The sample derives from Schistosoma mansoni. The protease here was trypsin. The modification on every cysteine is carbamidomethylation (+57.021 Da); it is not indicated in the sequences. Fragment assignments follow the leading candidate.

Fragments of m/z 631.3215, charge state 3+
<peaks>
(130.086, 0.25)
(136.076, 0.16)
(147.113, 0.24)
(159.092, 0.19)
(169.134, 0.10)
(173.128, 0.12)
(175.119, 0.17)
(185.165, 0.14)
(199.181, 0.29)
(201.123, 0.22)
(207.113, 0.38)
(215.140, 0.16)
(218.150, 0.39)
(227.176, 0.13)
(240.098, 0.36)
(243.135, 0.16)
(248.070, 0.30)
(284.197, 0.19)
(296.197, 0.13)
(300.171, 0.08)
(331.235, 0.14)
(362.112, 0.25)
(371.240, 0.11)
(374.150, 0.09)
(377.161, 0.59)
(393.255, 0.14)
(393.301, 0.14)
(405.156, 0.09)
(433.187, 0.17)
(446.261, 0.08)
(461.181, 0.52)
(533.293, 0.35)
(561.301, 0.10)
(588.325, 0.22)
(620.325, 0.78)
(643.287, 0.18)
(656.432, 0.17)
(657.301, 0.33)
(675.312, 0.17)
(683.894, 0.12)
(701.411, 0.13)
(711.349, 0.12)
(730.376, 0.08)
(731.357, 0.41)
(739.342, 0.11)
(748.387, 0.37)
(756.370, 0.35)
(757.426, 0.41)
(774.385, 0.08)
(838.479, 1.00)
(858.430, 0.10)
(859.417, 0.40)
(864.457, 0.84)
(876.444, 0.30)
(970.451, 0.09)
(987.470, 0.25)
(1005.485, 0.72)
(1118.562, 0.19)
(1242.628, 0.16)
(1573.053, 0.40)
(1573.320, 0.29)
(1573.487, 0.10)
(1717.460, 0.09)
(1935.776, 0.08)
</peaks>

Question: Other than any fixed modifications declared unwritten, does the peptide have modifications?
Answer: No, none.

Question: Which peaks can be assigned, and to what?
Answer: 147.113: y1; 218.150: y2; 331.235: y3; 446.261: y4; 533.293: y5; 620.325: y6; 748.387: y7; 876.444: y8; 1005.485: y9; 1118.562: y10; 248.070: b2; 362.112: b3; 461.181: b4; 675.312: b6; 774.385: b7; 130.086: y1-NH3; 201.123: y2-NH3; 730.376: y7-H2O; 731.357: y7-NH3; 858.430: y8-H2O; 859.417: y8-NH3; 987.470: y9-H2O; 657.301: b6-H2O; 756.370: b7-H2O; 433.187: a4; 215.140: LT internal; 243.135: IE internal; 374.150: CNV internal

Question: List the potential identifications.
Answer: SCNVLTVIEQQSSDIAK
Posterior probability: 99%

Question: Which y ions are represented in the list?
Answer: y1, y2, y3, y4, y5, y6, y7, y8, y9 and y10.

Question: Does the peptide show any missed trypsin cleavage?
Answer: There are none.